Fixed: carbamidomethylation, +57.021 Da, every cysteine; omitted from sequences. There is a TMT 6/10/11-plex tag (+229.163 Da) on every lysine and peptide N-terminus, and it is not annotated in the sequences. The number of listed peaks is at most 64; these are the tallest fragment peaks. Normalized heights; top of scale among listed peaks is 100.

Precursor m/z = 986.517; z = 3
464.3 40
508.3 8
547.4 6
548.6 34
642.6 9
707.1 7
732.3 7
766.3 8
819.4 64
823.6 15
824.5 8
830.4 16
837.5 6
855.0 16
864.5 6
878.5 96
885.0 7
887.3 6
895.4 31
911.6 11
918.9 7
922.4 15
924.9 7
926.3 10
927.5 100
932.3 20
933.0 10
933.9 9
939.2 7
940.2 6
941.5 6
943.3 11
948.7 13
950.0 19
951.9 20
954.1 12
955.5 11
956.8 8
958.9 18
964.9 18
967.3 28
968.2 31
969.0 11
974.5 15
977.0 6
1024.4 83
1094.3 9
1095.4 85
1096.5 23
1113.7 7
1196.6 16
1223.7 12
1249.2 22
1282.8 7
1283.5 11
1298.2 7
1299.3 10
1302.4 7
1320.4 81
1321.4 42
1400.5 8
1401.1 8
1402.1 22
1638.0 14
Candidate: YDEEEEPQAPQESTPAPPKK
Probability: 0.99
Monoisotopic mass: 2956.5274 Da | Bonds covered: 12 of 19 | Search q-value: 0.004 | Protein's organism: Homo sapiens | Order taken from the database: Y1-E4, P10-Q11, P15-A16, P18-K20
Ion assignments: 830.4 y3, 927.5 y4, 464.3 y4++, 1095.4 y6, 548.6 y6++, 1196.6 y7, 642.6 y8++, 707.1 y9++, 1638.0 y11, 819.4 y11++, 855.0 y12++, 918.9 y13++, 967.3 y14++, 766.3 b4, 895.4 b5, 1024.4 b6, 1249.2 b8, 1320.4 b9, 932.3 b14++, 1302.4 b9-H2O, 1283.5 y8 or y19++, 1321.4 b9 M+1

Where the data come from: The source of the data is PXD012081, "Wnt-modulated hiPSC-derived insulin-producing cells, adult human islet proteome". Sampled organism(s): Homo sapiens. Conditions of this sample: run type: fraction series; material: hiPSC-derived pancreatic endocrine cells and adult pancreatic islets (mixed in TMT pool); extract: basic pH reversed-phase peptide fraction. Proteolysis: trypsin. Spectra were acquired by CID fragmentation; the instrument was Orbitrap Fusion. Fragments were measured at unit resolution, so match them within 0.5 m/z.